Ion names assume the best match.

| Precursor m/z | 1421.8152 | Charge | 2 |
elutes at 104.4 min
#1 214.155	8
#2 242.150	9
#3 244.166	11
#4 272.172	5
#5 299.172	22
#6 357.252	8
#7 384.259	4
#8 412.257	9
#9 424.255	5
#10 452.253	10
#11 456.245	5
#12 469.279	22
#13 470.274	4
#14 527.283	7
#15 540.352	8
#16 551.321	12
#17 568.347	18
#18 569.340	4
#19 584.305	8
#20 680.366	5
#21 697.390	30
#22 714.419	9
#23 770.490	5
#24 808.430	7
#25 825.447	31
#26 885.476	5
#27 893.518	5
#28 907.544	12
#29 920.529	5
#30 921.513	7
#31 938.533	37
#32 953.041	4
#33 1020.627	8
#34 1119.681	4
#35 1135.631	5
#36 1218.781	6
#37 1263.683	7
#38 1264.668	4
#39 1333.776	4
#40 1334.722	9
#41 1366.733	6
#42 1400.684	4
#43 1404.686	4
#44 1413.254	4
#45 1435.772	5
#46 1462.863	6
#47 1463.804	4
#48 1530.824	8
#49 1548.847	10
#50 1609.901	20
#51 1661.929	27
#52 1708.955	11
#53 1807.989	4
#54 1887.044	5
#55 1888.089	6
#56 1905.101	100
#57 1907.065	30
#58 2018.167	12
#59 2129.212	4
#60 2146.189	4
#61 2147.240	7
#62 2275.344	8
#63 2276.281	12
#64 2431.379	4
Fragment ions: {"y2 +PK": 244.166, "y3 +L": 357.252, "y7": 770.490, "y8 +H": 907.544, "y9 +L": 1020.627, "y10 +V": 1119.681, "y11 +V": 1218.781, "y12 +D": 1333.776, "y14 +FE": 1609.901, "y15 +V": 1708.955, "y17 +PV": 1905.101, "y17(2+)": 953.041, "y18 +L": 2018.167, "y19 +Q": 2146.189, "y22 +GVE": 2431.379, "b2 +(cam)-AL": 242.150, "b3 +G": 299.172, "b4 +L": 412.257, "b5 +G": 469.279, "b6 +V": 568.347, "b7 +E": 697.390, "b8 +Q": 825.447, "b9 +L": 938.533, "y17-18": 1887.044, "y17-17": 1888.089, "y19-17": 2129.212, "b8-17": 808.430, "b9-18": 920.529, "b9-17": 921.513, "a2": 214.155, "a4": 384.259, "a6": 540.352}
What it could be:
1. (cam)-ALGLGVEQLPVVFEDVVLHQATILPK [0.60]

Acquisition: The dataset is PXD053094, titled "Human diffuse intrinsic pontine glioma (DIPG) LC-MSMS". Origin (species): Homo sapiens. Whole-cell lysates of DIPG cells immunoprecipitated with anti-Flag affinity gel, eluates run on SDS-PAGE, Coomassie-stained bands excised, in-gel digested and analysed by LC-MS/MS on a Q Exactive HF; database search against human UniProt at 1% FDR. Conditions of this sample: material: anti-Flag immunoprecipitate from whole-cell lysate; extract: Flag affinity pull-down, SDS-PAGE gel bands. Peptides were generated by digestion with trypsin. The instrument in this experiment was Q Exactive HF; ions were fragmented by HCD.